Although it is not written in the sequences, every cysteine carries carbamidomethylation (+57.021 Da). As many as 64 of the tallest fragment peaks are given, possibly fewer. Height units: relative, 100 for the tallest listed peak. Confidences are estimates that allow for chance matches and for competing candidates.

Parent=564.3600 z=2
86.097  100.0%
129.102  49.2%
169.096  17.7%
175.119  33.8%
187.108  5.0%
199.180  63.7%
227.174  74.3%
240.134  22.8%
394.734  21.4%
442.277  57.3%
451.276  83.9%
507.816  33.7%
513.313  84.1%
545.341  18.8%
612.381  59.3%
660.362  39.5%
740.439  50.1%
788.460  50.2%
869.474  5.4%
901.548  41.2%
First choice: LLIKDKIER, 85%; alternatively LLLKDKIER, 15%
Mods: none | Calculated mass: 1126.7074 Da | Bond coverage: 6 of 8 | Observed mass: 1126.705 Da
Labelled peaks, taking the likeliest candidate:
175.119  y1
545.341  y4
660.362  y5
788.460  y6
394.734  y6++
901.548  y7
451.276  y7++
507.816  y8++
227.174  b2
442.277  y7-H2O++
199.180  a2
86.097  immonium L/I

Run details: The sample comes from Pseudomonas putida KT2440. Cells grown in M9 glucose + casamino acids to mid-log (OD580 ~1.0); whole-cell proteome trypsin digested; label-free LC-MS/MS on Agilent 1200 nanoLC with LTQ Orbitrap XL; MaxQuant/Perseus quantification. Sample details: strain: PaW85 (KT2440 isogenic); material: whole cells; genotype: rluA deletion; medium: M9 glucose + casamino acids; time: mid-log phase. Digestion enzyme: trypsin. Tandem mass spectra were obtained on LTQ Orbitrap XL.